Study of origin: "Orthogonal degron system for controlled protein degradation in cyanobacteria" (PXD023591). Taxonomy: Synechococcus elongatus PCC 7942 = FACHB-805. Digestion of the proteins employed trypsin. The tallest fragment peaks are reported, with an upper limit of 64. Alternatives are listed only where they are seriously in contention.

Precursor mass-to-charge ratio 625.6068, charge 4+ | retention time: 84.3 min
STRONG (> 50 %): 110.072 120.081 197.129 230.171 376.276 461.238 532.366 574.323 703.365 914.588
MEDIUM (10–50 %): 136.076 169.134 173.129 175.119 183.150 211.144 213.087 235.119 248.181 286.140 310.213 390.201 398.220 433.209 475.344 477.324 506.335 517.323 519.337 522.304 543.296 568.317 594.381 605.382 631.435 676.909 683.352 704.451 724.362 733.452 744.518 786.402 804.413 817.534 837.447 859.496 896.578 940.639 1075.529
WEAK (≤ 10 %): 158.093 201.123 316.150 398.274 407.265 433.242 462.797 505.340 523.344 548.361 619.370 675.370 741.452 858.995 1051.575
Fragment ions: {"110.072": "Imm-H", "120.081": "Imm-F", "173.129": "int TV-CO", "183.150": "int PL-CO", "201.123": "int TV", "211.144": "int PL", "230.171": "intact tag", "235.119": "int HP", "286.140": "int DGL", "310.213": "int PLV", "316.150": "int TVD", "376.276": "y1", "390.201": "b1", "398.220": "int FLH", "433.209": "int DGLF", "433.242": "a2", "461.238": "b2", "477.324": "y2", "517.323": "y8-H2O(2+)", "548.361": "y3", "574.323": "b3", "605.382": "y4", "675.370": "a4", "703.365": "b4", "704.451": "y5", "741.452": "y12(2+)", "786.402": "b5-H2O", "804.413": "b5", "817.534": "y6", "896.578": "y7-H2O", "914.588": "y7", "1075.529": "b8"}
Top candidate: (tmt)-C(cam)ALETVDGLFLHPLVGATK(tmt) 0.99
Modifications: a TMT 6/10/11-plex tag on the N-terminus, carbamidomethylation on C1 and a TMT 6/10/11-plex tag on K19
Theoretical neutral mass: 2498.3973 Da
Explained intensity: 61%
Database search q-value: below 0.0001
Measured neutral mass: 2498.398 Da
Order taken from the database: V6-D7, L9-H12
Probable co-eluting peptide: (tmt)-QRPVITLLSDLFSR, 3+, precursor 625.37. Ions: y1 175.119, y4 522.304, y6 724.362, y7 837.447, y9 1051.575